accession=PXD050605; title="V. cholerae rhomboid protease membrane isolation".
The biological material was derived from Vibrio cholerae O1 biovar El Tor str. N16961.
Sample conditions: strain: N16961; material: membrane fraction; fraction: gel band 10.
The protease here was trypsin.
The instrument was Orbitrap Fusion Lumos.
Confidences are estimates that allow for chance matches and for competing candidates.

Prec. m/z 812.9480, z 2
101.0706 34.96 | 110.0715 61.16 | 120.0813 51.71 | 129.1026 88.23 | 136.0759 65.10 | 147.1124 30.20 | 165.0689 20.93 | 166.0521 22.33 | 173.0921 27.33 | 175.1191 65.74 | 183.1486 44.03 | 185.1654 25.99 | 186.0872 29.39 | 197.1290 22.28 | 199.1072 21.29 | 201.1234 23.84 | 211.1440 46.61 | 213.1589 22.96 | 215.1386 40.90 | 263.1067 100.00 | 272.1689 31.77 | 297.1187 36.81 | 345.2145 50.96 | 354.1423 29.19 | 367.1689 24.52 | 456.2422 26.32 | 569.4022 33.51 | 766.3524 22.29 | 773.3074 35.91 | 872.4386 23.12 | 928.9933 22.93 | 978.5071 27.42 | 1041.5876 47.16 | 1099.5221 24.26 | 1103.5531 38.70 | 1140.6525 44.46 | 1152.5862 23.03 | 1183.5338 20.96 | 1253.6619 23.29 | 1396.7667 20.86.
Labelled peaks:
101.0706 → imm(Q)
129.1026 → y1-H2O
147.1124 → y1
297.1187 → b3-H2O
345.2145 → y3
354.1423 → b4-H2O
456.2422 → y4-H2O
1041.5876 → y10
1140.6525 → y11
ID: EGQGIVAQGVLVEPTK 0.90
Monoisotopic mass: 1623.8832 Da; Precursor error: -1.1 ppm; Intensity explained: 27%; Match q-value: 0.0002; Protein: Cytochrome c-type biogenesis protein CcmE (ccmE, Q9KQE7); Location: 103-118; Taxon: Vibrio cholerae; Neutral mass: 1623.881 Da